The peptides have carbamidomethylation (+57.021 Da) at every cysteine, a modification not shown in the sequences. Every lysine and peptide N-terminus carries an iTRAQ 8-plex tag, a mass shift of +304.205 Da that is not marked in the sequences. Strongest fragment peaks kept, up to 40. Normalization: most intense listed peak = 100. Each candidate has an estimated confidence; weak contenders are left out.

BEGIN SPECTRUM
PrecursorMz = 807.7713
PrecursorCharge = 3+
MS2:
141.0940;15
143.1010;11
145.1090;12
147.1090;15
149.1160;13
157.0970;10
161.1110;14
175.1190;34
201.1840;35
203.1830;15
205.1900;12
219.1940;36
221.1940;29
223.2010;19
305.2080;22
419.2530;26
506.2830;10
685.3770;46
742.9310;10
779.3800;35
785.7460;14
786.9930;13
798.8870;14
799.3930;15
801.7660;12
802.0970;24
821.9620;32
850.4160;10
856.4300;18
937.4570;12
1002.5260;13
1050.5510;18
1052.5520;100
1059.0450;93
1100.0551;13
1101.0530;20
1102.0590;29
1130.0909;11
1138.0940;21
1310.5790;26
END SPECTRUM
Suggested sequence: NSASDASKPVTNTFFAR
Certainty: firm, 99%
Other contenders: none
Modified residues: only the fixed ones; Molecular formula: C92[13C]14H169N29[15N]2O33; Monoisotopic mass: 2420.2909 Da; Error: +0.5 ppm; Matched intensity: 40%; Species: Phaeodactylum tricornutum; Measured neutral mass: 2420.292 Da; Residues the ladder does not order: A3-D5, P9-V10, T11-A16
Labelled peaks:
175.1190 y1
419.2530 b1
506.2830 b2
685.3770 b8^2
742.9310 y10^2
779.3800 b5
801.7660 p-H2O^3
802.0970 p-NH3^3
821.9620 y12^2
850.4160 b6
856.4300 y7
937.4570 b7
1052.5520 y9

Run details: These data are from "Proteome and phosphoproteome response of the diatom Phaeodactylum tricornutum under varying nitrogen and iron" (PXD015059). organism=Phaeodactylum tricornutum. Digestion protease: trypsin. The mass spectrometer used for acquisition was LTQ Orbitrap Velos.